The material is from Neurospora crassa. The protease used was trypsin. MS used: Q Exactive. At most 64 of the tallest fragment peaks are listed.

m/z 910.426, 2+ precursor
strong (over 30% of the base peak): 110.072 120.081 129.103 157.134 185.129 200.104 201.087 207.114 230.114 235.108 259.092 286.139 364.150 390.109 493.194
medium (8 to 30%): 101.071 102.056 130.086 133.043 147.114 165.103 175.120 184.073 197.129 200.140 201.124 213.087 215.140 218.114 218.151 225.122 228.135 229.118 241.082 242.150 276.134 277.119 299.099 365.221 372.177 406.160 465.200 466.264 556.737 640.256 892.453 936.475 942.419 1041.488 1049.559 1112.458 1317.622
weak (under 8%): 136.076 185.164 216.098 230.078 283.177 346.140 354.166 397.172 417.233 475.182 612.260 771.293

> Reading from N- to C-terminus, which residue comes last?
Lysine, written K.

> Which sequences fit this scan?
NDC(cam)LHMINNLETFAK
Confidence: confident

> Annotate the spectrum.
immonium E = 102.06, immonium H = 110.07, immonium F = 120.08, y1-H2O = 129.10, y1-NH3 = 130.09, immonium C(cam) = 133.04, y1 = 147.11, y2-H2O = 200.14, y2-NH3 = 201.12, y2 = 218.15, b2 = 230.08, y3 = 365.22, b3 = 390.11, y4 = 466.26, b9++ = 556.74, a5 = 612.26, b5 = 640.26, b6 = 771.29, y8 = 936.48, y9 = 1049.56, b9 = 1112.46

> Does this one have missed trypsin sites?
Zero.

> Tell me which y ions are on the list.
y1, y2, y3, y4, y8 and y9.